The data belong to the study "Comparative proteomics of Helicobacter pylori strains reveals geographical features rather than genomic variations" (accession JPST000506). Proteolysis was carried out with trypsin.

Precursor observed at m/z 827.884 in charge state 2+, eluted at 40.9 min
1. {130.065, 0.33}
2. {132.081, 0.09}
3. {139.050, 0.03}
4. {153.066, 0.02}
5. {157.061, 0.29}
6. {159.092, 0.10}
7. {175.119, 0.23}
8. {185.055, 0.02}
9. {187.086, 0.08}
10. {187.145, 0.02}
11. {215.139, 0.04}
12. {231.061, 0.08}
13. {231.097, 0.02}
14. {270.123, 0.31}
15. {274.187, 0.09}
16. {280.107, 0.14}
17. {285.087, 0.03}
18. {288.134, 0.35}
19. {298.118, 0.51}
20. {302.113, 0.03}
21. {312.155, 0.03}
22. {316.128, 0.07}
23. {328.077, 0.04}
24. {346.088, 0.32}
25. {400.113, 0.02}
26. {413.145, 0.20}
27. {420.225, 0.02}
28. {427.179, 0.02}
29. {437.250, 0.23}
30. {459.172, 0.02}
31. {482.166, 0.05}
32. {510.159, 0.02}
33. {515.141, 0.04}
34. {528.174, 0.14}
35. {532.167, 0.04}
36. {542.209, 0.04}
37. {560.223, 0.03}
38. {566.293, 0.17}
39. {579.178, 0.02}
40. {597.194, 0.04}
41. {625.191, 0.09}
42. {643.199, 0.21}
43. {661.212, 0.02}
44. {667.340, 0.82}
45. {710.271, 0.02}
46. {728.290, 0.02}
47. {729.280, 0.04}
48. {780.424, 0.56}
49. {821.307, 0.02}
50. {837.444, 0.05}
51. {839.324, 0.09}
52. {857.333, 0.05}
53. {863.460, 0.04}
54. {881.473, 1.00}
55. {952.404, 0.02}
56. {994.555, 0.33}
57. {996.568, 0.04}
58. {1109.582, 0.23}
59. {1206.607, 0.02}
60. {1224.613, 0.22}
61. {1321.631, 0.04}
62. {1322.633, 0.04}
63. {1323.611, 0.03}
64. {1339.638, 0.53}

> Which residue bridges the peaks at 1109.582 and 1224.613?
Observed difference: 115.031. Matching residue: aspartate (D). Residue mass: 115.027.

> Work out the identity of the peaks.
[(881.47, "y7+"), (667.34, "y5+"), (780.42, "y6+"), (1339.64, "y11+"), (298.12, "b2-H2O+"), (288.13, "a2+"), (994.56, "y8+"), (346.09, "int(DDD)"), (437.25, "y3+"), (175.12, "y1+"), (1109.58, "y9+"), (1224.61, "y10+"), (643.20, "b5-H2O+"), (413.15, "b3-H2O+"), (566.29, "y4+"), (528.17, "b4-H2O+"), (159.09, "imm(W)"), (274.19, "y2+"), (231.06, "int(DD)"), (316.13, "b2+"), (857.33, "b7-H2O+"), (863.46, "y7-H2O+"), (532.17, "int(WDDD)"), (215.14, "int(LT)"), (1322.63, "y11-H2O+ iso1"), (1321.63, "y11-H2O+"), (302.11, "int(WD)"), (661.21, "b5+"), (1206.61, "y10-H2O+"), (187.15, "int(LT-CO)"), (420.23, "y3-NH3+"), (231.10, "int(TE)"), (459.17, "int(DDDL)")]

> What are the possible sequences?
EWDDDLTITEYVR 99%

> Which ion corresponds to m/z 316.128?
Ion b2+ is the peak at m/z 316.128: the first 2 residues (EW), charge 1+.

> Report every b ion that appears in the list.
b2 and b5.